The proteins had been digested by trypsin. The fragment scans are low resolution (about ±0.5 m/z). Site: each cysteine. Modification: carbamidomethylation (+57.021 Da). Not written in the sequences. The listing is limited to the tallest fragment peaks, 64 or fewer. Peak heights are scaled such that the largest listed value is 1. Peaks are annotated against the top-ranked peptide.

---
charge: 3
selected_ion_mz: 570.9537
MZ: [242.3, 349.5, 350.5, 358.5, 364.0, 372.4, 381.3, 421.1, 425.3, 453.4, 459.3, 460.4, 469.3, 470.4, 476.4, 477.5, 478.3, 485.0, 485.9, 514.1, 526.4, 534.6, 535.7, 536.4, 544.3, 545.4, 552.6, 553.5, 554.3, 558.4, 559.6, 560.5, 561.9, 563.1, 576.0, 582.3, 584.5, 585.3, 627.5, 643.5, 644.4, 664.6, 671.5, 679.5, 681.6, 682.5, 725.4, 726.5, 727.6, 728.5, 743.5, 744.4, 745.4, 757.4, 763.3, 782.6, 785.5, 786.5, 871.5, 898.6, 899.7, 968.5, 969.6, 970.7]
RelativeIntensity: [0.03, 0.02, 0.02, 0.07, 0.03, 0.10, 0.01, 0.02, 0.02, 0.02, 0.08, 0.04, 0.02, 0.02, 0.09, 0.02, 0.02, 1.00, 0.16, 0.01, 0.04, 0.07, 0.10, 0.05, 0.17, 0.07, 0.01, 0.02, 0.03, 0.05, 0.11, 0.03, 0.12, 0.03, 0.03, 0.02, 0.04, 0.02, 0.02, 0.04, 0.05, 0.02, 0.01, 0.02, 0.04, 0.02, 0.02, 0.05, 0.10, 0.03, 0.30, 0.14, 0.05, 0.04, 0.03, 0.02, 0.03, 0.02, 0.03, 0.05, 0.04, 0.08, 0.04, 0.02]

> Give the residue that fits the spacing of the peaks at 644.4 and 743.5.
The gap equals 99.1 and corresponds to valine (V), which has a residue mass of 99.1.

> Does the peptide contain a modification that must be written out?
Negative.

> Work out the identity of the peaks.
372.4  b6++
485.0  y8++
544.3  y4
545.4  y4 13C
584.5  b10++
643.5  y5
644.4  b5
726.5  b6-NH3
727.6  y12++
743.5  b6
744.4  b6 13C
757.4  y6
871.5  y7
968.5  y8
969.6  y8 13C

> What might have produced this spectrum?
WAKEEVPNNVYSFK
Assignment confidence: almost certain, 99%

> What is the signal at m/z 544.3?
The ion y4 accounts for m/z 544.3: the last 4 residues (YSFK), charge 1+.